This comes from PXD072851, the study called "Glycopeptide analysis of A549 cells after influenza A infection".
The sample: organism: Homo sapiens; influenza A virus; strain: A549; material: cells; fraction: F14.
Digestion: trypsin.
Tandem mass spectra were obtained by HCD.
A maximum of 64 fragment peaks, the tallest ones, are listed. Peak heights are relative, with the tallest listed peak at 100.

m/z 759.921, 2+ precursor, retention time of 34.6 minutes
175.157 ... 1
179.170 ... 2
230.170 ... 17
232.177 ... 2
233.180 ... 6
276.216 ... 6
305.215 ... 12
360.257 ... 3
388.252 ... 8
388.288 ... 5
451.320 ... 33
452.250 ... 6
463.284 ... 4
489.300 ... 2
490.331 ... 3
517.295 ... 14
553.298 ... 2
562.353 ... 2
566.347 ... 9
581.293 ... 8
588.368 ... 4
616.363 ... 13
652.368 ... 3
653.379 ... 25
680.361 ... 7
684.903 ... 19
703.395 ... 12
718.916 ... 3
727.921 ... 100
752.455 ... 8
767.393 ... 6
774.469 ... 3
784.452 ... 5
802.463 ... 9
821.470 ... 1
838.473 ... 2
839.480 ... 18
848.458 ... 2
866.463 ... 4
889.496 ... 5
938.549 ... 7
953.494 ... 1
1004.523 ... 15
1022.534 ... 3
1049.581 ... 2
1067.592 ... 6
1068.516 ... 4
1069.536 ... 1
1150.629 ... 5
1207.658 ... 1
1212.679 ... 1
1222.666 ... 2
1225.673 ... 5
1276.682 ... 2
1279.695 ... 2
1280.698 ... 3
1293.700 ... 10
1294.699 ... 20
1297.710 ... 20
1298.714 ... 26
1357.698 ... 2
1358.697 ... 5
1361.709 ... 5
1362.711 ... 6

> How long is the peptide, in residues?
8 residues in total.

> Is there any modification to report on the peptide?
Yes, report a TMTpro tag on the N-terminus, oxidation on M1 and a TMTpro tag on K8.

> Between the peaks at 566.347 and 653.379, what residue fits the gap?
Here the gap is 87.032, a match for serine (S) with its residue mass of 87.032.

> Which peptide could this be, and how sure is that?
[TMTpro]-M[Oxidation]EVSVSDK[TMTpro]
Estimated probability: 0.99

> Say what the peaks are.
[(727.921, "precursor-CH4SO^2"), (451.320, "y_1"), (653.379, "y_3"), (839.480, "y_5"), (1004.523, "b_7-CH4SO"), (517.295, "b_2-CH4SO"), (616.363, "b_3-CH4SO"), (703.395, "b_4-CH4SO"), (305.215, "intact tag"), (802.463, "b_5-CH4SO"), (566.347, "y_2"), (581.293, "b_2"), (938.549, "y_6"), (680.361, "b_3"), (452.250, "b_1"), (1067.592, "y_7"), (767.393, "b_4"), (889.496, "b_6-CH4SO"), (1068.516, "b_7"), (866.463, "b_5"), (652.368, "a_3"), (1049.581, "y_7-H2O"), (553.298, "a_2"), (848.458, "b_5-H2O"), (838.473, "a_5"), (821.470, "y_5-H2O"), (953.494, "b_6")]

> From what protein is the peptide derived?
N-acylneuraminate cytidylyltransferase (CMAS, Q8NFW8, Homo sapiens), residues 343 to 350.

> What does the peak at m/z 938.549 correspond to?
The peak at m/z 938.549 comes from y_6, that is, the last 6 residues (VSVSDK), charge 1+.

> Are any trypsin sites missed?
No.

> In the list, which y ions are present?
y1, y2, y3, y5, y6 and y7.